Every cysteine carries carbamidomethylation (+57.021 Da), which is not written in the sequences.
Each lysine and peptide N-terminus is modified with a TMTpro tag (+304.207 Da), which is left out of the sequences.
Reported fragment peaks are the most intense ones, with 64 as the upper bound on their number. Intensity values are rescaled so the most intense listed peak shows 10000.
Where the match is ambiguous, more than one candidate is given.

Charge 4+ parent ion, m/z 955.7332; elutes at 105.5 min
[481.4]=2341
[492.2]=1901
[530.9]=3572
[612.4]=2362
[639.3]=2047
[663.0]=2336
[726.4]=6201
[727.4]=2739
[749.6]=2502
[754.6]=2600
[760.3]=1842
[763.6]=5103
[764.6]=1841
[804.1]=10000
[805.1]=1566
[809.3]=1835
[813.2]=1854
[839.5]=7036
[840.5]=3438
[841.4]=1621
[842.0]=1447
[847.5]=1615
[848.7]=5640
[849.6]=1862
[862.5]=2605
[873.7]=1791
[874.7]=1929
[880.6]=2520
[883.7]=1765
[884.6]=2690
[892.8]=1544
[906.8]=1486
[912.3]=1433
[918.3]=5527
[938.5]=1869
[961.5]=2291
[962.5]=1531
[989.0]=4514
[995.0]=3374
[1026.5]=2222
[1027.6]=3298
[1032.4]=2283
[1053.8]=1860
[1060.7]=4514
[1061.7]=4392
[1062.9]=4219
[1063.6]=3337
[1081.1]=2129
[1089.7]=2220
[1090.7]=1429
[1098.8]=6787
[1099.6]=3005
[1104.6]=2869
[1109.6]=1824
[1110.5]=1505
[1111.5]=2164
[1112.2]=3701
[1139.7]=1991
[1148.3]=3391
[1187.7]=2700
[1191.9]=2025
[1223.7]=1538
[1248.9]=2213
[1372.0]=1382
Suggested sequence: ELSDLVVYTNSVAAQDIVDDGTTGNVLSFSETR
Chance of being right: 99%
PTMs: only the fixed ones; Calculated monoisotopic mass: 3818.9023 Da; Error: +0.4 ppm; Protein: 1-phosphatidylinositol 4,5-bisphosphate phosphodiesterase eta-1 (PLCH1, Q4KWH8); Position in protein: 600-632; Residues the ladder does not order: E1-D4, Q15-V18, D19-T23, G24-N25, S30-R33
Interpreted peaks: 492.2 y4 | 639.3 y5 | 726.4 y6 | 727.4 y6 13C | 749.6 b4 | 839.5 y7 | 840.5 y7 13C | 862.5 b5 | 938.5 y8 | 961.5 b6 | 962.5 b6 13C | 1027.6 y19 2+ | 1060.7 b7 | 1098.8 y21 2+ | 1109.6 y10 | 1110.5 y10 13C | 1111.5 b18 2+ | 1148.3 y22 2+ | 1191.9 y23 2+ | 1223.7 b8 | 1248.9 y24 2+

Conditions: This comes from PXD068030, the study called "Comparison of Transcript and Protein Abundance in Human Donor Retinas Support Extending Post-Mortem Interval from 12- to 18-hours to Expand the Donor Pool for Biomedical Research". Material from Homo sapiens was analysed. The sample: material: retina (macular punch inferior to fovea); mixed in multiplex: post-mortem interval 12 h and 18 h, 7 donors; fraction: high pH fraction 25% acetonitrile. The proteins underwent trypsin digestion. Precursors were fragmented using CID; instrument: Orbitrap Eclipse. Fragment tolerance: 0.5 m/z.